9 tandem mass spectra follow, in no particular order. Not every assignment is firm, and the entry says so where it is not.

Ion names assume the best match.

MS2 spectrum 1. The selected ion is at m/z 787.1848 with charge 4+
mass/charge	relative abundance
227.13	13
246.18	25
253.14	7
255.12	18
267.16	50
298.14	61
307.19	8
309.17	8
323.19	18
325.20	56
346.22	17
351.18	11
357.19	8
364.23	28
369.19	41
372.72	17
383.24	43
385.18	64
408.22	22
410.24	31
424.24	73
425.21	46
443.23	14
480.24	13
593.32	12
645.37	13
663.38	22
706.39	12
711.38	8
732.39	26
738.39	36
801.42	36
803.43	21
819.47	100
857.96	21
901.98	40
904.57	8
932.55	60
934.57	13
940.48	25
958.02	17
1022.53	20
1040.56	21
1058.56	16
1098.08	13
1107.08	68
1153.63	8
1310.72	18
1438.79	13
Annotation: y2 at 246.18, y7 at 732.39, y8 at 803.43, y9 at 940.48, y13 at 1310.72, y14 at 1438.79, y15++ at 801.42, y16++ at 857.96, y18++ at 958.02, y19++ at 1022.53, b3 at 364.23, b6 at 663.38, b8 at 819.47, b8++ at 410.24, b9 at 932.55, y14-NH3++ at 711.38, y21-NH3++ at 1098.08, b3-H2O at 346.22, b6-H2O at 645.37, b6-H2O++ at 323.19, b7-H2O++ at 372.72, b14-H2O++ at 706.39, a9 at 904.57, PAE internal at 298.14
Possible identities:
1) HIIPTTVGLPAELSLYQSAIVHAAVNSDVK selected as M+2 - fairly confident
Cleavages seen: 14 of 29
Stretches of unproven order: H1-I3, P4-T6, V7-G8, P10-A11, L13-S14, S18-V21, A24-D28, V29-K30

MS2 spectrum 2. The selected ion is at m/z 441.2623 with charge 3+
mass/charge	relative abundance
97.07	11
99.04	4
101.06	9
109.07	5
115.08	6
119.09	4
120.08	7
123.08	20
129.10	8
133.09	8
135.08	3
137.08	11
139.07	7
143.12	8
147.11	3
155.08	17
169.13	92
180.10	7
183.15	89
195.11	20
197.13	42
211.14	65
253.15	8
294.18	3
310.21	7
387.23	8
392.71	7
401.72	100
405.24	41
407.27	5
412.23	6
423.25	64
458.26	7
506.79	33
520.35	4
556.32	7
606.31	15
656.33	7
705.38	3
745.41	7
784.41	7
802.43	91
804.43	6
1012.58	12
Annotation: y1 at 147.11, y3 at 412.23, y5 at 606.31, y6 at 705.38, y7 at 802.43, y7++ at 401.72, y8++ at 458.26, y9++ at 506.79, y10++ at 556.32, b2 at 211.14, b3 at 310.21, b4 at 407.27, b5 at 520.35, y1-H2O at 129.10, a2 at 183.15, PV internal at 197.13, PVP internal at 294.18, PVGHH(+57.02)A internal at 656.33
Possible identities:
1) LPVPIPVGHH(+57.02)AK - leaning

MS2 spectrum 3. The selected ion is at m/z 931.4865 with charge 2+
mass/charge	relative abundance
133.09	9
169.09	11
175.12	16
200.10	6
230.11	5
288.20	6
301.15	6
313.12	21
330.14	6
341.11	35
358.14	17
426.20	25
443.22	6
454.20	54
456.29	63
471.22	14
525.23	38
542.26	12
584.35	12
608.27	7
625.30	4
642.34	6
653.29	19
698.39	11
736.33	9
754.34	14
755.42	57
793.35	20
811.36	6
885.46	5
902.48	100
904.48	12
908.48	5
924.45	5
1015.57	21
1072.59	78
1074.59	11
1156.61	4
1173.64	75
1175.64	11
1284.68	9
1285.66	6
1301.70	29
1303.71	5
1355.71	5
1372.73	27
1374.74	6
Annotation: y1 at 175.12, y2 at 288.20, y4 at 456.29, y5 at 584.35, y6 at 698.39, y7 at 755.42, y8 at 902.48, y8-NH3 at 885.46
Possible identities:
1) INMKAETGNFGNQPALR selected as M+1 - tentative
2) IN(+0.98)MKAETGNFGNQPALR - doubtful
The extra dalton could be deamidation or an isotope peak.

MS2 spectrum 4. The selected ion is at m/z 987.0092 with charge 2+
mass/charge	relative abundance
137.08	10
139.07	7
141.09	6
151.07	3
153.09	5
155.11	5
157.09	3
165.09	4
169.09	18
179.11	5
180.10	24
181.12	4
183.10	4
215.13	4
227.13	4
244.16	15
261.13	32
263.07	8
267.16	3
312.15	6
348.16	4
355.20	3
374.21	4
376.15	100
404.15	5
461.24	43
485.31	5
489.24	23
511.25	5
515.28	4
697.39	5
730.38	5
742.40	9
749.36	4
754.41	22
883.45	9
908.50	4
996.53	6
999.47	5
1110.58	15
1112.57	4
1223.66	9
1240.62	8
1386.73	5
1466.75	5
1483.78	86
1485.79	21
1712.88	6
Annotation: y2 at 244.16, y4 at 485.31, y6 at 697.39, y7 at 754.41, y8 at 883.45, y9 at 996.53, y10 at 1110.58, y11 at 1223.66, y12 at 1386.73, y13 at 1483.78, y13++ at 742.40, b2 at 261.13, b3 at 376.15, b4 at 489.24, b6 at 749.36, y3-NH3 at 355.20, y13-NH3 at 1466.75, b3-CH4SO at 312.15, a3 at 348.16, a4 at 461.24, M(+15.99)D internal at 263.07, IPY internal at 374.21, PYLNLE internal at 730.38
Possible identities:
1) IM(+15.99)DIPYLNLEGPDLQPK selected as M+1 - confident
Cleavages seen: 12 of 16
Stretches of unproven order: I1-M2, P12-D13, L14-Q15, P16-K17

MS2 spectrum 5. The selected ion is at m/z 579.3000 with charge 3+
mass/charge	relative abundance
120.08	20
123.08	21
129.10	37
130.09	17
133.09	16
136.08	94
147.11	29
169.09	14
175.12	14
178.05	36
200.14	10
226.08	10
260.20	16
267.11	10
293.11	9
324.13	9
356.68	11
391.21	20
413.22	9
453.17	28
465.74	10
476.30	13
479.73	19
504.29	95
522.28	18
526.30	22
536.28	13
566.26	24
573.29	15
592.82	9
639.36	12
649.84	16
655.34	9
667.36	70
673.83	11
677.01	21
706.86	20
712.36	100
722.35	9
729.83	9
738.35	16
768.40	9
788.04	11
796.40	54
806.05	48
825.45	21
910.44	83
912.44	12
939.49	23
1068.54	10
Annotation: y1 at 147.11, y2 at 260.20, y4 at 526.30, y5 at 655.34, y6 at 712.36, y6++ at 356.68, y7 at 825.45, y7++ at 413.22, y8 at 939.49, y9 at 1068.54, b3 at 391.21, b4 at 504.29, b5 at 667.36, b6 at 796.40, b7 at 910.44, b11++ at 673.83, b12++ at 738.35, y1-H2O at 129.10, y1-NH3 at 130.09, b12-NH3++ at 729.83, a4 at 476.30, a5 at 639.36, a6 at 768.40, p-NH3+++ at 573.29, EH internal at 267.11, YE internal at 293.11, GEH internal at 324.13, GEHE internal at 453.17, imm F at 120.08, imm Y at 136.08
Possible identities:
1) RSFLYENIGEHEIK selected as M+1 - confident
Cleavages seen: 11 of 13
Stretches of unproven order: R1-F3

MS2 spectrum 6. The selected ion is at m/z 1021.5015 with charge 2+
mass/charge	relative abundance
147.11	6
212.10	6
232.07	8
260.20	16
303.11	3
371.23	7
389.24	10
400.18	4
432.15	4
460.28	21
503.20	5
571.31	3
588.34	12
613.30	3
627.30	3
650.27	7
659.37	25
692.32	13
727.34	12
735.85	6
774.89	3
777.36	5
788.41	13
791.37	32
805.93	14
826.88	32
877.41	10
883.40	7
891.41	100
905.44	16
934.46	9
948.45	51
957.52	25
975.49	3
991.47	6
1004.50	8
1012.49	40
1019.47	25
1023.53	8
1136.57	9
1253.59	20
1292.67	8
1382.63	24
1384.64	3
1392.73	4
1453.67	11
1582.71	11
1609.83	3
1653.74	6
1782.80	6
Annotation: y1 at 147.11, y2 at 260.20, y3 at 389.24, y4 at 460.28, y5 at 588.34, y6 at 659.37, y7 at 788.41, y10 at 1136.57, y11 at 1292.67, y14 at 1609.83, b2 at 232.07, b3 at 303.11, b4 at 432.15, b5 at 503.20, b6 at 650.27, b9 at 1019.47, b11 at 1253.59, b11++ at 627.30, b12 at 1382.63, b13 at 1453.67, b13++ at 727.34, b14++ at 791.37, b15++ at 826.88, b16++ at 891.41, y3-H2O at 371.23, y5-NH3 at 571.31, a9 at 991.47, p-NH3++ at 1012.49, NP internal at 212.10, EAQA internal at 400.18
Possible identities:
1) AC(+57.02)AEAFVRNPHEAQAELK selected as M+1 - confident
Cleavages seen: 15 of 17
Stretches of unproven order: A1-C2, P10-H11

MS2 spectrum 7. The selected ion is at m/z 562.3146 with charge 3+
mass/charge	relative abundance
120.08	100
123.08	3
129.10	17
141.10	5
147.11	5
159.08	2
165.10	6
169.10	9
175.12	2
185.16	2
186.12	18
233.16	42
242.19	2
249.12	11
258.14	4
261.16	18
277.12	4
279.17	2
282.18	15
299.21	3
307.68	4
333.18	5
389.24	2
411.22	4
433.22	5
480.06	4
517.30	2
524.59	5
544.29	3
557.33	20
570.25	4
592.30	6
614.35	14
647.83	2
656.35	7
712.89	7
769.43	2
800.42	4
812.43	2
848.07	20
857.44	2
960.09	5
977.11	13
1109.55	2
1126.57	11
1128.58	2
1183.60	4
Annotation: y1 at 147.11, y3 at 389.24, y5 at 557.33, y5++ at 279.17, y7 at 857.44, y10 at 1183.60, y10++ at 592.30, y11++ at 656.35, y12++ at 712.89, y13++ at 769.43, b2 at 261.16, y1-H2O at 129.10, y2-H2O at 258.14, y11-NH3++ at 647.83, a2 at 233.16, PA-CO internal at 141.10, PA internal at 169.10, LK internal at 242.19, PAI internal at 282.18, PAIE internal at 411.22, imm F at 120.08
Possible identities:
1) FLLKPTQNE(+57.02)PAIEK - doubtful
2) FLLKPTQNEPAIE(+57.02)K - doubtful
3) FLLK(+57.02)PTQNEPAIEK - doubtful
These differ only in where the modification sits.

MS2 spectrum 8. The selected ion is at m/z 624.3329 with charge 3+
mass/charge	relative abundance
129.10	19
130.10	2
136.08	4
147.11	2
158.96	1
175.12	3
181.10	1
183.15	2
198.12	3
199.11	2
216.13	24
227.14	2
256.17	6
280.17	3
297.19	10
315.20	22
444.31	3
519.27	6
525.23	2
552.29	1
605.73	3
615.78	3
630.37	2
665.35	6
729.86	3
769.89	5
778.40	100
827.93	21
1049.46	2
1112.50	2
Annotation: y1 at 175.12, y3 at 444.31, y5 at 630.37, y11++ at 665.35, y12++ at 729.86, y13++ at 778.40, y13+++ at 519.27, y14++ at 827.93, y14+++ at 552.29, b2 at 216.13, b3 at 315.20, y13-NH3++ at 769.89, b2-H2O at 198.12, b2-NH3 at 199.11, b3-H2O at 297.19
Possible identities:
1) SKVPETVQQQDADRIR selected as M+1 - confident
Cleavages seen: 7 of 15
Stretches of unproven order: S1-K2, T6-D11, A12-D13, R14-I15

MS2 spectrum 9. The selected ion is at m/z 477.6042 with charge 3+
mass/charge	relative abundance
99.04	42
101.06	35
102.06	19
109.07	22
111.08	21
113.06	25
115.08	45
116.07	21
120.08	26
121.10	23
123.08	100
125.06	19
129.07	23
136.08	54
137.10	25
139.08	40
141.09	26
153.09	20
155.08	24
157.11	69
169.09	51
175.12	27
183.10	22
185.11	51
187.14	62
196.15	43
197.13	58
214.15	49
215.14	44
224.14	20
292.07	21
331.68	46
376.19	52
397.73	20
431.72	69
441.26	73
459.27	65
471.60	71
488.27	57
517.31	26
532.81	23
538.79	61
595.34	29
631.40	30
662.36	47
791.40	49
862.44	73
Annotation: y1 at 175.12, y3 at 376.19, y5 at 662.36, y5++ at 331.68, y6 at 791.40, y7 at 862.44, y7++ at 431.72, y8++ at 488.27, y9++ at 538.79, y10++ at 595.34, b2-H2O at 224.14, a2 at 214.15, p-H2O+++ at 471.60, imm E at 102.06
Possible identities:
1) QILTLAETK(+57.02)SNR - leaning

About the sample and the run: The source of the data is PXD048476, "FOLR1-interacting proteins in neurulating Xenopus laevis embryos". Source organism: Xenopus laevis. Proteins were proteolysed with trypsin. Instrument | Q Exactive.